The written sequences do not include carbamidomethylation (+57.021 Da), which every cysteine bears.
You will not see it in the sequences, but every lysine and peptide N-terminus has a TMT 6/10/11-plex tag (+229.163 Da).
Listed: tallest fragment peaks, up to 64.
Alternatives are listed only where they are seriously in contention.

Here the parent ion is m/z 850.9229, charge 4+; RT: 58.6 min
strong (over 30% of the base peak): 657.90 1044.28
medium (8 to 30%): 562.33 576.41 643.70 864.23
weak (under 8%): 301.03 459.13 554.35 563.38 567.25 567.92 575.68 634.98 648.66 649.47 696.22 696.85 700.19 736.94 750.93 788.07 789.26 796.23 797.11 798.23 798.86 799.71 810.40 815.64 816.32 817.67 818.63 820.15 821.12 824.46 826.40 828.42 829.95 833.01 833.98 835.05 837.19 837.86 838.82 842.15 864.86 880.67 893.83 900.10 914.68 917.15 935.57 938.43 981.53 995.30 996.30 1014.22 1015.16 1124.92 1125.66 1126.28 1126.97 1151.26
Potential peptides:
1. NDMFYNHYPYVPETEQEASVGKPAR: secure
PTMs: only the fixed ones; Intensity explained: 57%; Observed mass: 3399.662 Da; Residues the ladder does not order: N1-H7, P9-Y10, P12-R25
Ion assignments:
m/z 864.23: y14++
m/z 1044.28: y17++ +PYV
m/z 576.41: b7++
m/z 657.90: b8++ +Y
m/z 788.07: b10++ +PY
m/z 562.33: a3

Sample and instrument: Species sampled: Mus musculus. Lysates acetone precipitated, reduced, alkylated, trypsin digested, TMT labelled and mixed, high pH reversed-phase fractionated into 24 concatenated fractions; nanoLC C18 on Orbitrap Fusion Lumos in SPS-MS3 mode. Proteins were digested with trypsin. Frag. method: CID. Fragment tolerance: 0.5 m/z.